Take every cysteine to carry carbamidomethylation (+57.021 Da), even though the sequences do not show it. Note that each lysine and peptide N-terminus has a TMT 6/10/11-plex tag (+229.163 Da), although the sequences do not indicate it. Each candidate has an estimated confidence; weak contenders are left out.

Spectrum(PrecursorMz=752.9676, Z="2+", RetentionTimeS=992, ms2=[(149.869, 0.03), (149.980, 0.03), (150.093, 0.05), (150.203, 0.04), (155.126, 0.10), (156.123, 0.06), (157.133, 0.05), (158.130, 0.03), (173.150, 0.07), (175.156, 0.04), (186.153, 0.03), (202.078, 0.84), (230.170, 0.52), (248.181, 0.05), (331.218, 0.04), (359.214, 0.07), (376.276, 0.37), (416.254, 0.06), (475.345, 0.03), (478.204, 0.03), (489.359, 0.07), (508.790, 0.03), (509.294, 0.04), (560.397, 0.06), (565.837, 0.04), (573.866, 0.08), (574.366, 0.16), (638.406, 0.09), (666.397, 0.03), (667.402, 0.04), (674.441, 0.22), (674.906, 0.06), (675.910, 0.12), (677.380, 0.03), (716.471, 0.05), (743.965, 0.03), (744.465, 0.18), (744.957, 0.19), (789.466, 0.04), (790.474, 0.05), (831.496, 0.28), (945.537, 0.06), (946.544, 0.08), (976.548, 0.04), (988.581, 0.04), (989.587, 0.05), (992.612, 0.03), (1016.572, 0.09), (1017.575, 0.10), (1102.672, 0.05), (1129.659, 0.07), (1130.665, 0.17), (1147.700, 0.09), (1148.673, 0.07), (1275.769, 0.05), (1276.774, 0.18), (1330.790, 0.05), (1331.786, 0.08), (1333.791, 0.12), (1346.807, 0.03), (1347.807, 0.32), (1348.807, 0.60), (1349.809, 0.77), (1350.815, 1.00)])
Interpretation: EKDNALK
Posterior probability: 0.99
Mods: only the fixed ones | Molecular formula: C58[13C]12H120N13[15N]3O19 | Calculated monoisotopic mass: 1503.9229 Da | Share of listed intensity explained: 26% | Cleavages seen: 6 of 6 | Residues the ladder does not order: none
Peak identities:
| m/z | ion |
|---|---|
| 230.170 | cleaved tag |
| 331.218 | a1 |
| 359.214 | b1 |
| 376.276 | y1 |
| 489.359 | y2 |
| 508.790 | b5^2 |
| 560.397 | y3 |
| 573.866 | y6^2 |
| 674.441 | y4 |
| 716.471 | b2 |
| 743.965 | precursor-H2O^2 |
| 789.466 | y5 |
| 831.496 | b3 |
| 945.537 | b4 |
| 988.581 | a5 |
| 989.587 | a5 isotope |
| 1016.572 | b5 |
| 1017.575 | b5 isotope |
| 1129.659 | b6 |

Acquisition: The sample material stems from Chryseobacterium sp. P567. Digestion protease: trypsin. Note that the data were acquired on Orbitrap Exploris 480 with HCD fragmentation.